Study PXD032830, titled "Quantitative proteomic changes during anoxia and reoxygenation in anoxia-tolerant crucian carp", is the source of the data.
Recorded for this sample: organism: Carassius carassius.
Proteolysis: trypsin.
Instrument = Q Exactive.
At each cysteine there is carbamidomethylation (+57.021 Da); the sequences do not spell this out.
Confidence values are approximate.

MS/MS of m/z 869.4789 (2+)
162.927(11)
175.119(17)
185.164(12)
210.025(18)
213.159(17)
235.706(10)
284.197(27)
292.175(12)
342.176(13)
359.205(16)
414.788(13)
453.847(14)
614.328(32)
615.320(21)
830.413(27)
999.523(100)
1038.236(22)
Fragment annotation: 175.119 y1 +R; 359.205 y3 +PS; 614.328 y6 +PSA; 999.523 y10; 213.159 b2 +VL; 284.197 b3 +A; 342.176 y3-NH3; 185.164 a2
Peptide candidates:
1. VLALNEVGLSQPSAPSR: 90%
Elemental formula: C75H128N22O25; Mass error: +0.7 ppm; Neutral mass: 1736.943 Da